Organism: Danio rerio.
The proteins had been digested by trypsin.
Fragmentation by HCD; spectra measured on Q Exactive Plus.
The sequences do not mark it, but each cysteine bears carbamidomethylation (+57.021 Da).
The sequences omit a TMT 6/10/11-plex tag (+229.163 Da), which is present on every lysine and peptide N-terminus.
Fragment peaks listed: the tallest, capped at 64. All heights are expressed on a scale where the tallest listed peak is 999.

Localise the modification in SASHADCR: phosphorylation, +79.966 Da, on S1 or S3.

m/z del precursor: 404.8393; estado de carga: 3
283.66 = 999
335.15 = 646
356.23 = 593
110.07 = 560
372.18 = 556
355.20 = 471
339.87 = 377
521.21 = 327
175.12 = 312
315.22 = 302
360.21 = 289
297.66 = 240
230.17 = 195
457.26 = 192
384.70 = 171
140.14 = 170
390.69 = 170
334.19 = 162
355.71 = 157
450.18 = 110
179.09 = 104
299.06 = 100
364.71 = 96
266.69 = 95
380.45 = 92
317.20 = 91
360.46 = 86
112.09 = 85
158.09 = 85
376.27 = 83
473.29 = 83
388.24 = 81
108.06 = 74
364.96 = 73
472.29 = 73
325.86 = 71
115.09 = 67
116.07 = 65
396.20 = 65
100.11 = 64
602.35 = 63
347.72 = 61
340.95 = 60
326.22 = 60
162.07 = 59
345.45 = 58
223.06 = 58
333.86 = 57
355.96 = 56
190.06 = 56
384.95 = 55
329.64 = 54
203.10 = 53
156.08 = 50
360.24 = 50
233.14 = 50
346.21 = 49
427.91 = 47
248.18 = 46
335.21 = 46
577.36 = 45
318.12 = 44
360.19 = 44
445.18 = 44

SAS(ph)HADCR, with S3 as the site. With the modification on S3 there is a fit to b1 at 317.20 and b2 at 388.24; with it on S1 there is not.

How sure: 99%
Annotation:
110.07: H immonium
112.09: R-NH3 immonium
158.09: y1-NH3
175.12: y1
230.17: intact tag
297.66: b4-H3PO4++
317.20: b1
318.12: y2-NH3
329.64: y5++
335.15: y2
360.24: a2
372.18: precursor-H3PO4+++
388.24: b2
390.69: b6-H3PO4++
450.18: y3
457.26: b3-H3PO4
521.21: y4